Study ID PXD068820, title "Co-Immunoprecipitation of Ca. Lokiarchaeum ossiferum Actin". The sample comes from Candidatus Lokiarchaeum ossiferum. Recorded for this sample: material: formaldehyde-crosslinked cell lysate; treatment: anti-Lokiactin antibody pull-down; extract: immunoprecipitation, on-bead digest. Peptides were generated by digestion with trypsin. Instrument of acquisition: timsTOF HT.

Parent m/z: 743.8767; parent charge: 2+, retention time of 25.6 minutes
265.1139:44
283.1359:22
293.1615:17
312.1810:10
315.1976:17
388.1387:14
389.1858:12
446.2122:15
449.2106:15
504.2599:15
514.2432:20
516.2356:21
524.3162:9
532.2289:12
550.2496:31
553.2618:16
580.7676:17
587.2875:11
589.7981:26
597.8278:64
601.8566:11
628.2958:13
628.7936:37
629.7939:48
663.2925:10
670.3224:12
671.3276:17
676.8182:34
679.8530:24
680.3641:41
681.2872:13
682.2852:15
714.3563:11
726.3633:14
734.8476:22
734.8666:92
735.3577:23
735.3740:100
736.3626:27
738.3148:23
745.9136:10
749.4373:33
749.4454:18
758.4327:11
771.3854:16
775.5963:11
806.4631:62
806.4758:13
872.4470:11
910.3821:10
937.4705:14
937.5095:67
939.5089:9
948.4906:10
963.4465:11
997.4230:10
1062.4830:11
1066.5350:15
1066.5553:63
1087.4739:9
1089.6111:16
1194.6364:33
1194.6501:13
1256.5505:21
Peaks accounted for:
312.18,y2
749.45,y6
806.46,y7
937.51,y8
1066.56,y9
1194.64,y10
597.83,y10^2
550.25,b4
681.29,b5
738.31,b6
1062.48,b9
663.29,b5-18
265.11,a2
734.87,parent-18^2
735.36,parent-17^2
389.19,int(KEM)
735.37,parent-18^2+i
Likeliest peptide: EYKEMGPQVIHR 0.99
Calculated monoisotopic mass: 1485.7398 Da | Error: -0.7 ppm | Intensity explained: 45% | Cleavages seen: 7 of 11 | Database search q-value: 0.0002